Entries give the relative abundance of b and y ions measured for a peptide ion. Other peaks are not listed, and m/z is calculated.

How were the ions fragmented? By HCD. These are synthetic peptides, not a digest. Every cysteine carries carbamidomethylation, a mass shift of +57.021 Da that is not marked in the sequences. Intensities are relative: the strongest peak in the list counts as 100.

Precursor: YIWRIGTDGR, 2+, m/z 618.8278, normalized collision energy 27
232.140	10 "y2",
618.321	7 "y6",
619.335	100 "b4",
1005.515	9 "b8"

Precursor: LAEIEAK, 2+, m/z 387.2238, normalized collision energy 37
147.113	55 "y1",
185.128	33 "b2",
218.150	100 "y2",
314.171	36 "b3",
347.193	45 "y3",
460.277	24 "y4",
589.319	12 "y5",
660.356	15 "y6"

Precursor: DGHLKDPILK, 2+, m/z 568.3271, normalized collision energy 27
147.113	21 "y1",
260.197	27 "y2",
310.115	19 "b3",
382.190	3 "b7²⁺",
423.199	16 "b4",
438.732	7 "b8²⁺",
470.334	100 "y4",
482.303	14 "y8²⁺",
495.274	11 "b9²⁺",
510.814	25 "y9²⁺",
551.294	12 "b5",
585.361	8 "y5",
666.321	74 "b6",
713.456	20 "y6",
763.373	2 "b7",
826.540	16 "y7",
876.457	24 "b8",
989.541	22 "b9"

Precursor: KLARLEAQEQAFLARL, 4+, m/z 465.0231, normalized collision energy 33
132.102	41 "y1",
236.666	5 "y4²⁺",
242.186	2 "b2",
288.203	4 "y2",
304.187	1 "b8³⁺",
310.200	7 "y5²⁺",
347.201	1 "b9³⁺",
356.229	4 "b6²⁺",
359.240	79 "y3",
391.748	21 "b7²⁺",
413.567	1 "b11³⁺",
455.777	49 "b8²⁺",
469.325	2 "b4",
472.324	100 "y4",
520.298	55 "b9²⁺",
576.997	1 "y15³⁺",
584.328	28 "b10²⁺",
619.393	68 "y5",
619.846	14 "b11²⁺",
690.430	27 "y6",
711.451	7 "b6",
782.488	8 "b7",
818.488	2 "y7",
910.547	6 "b8",
1039.589	6 "b9"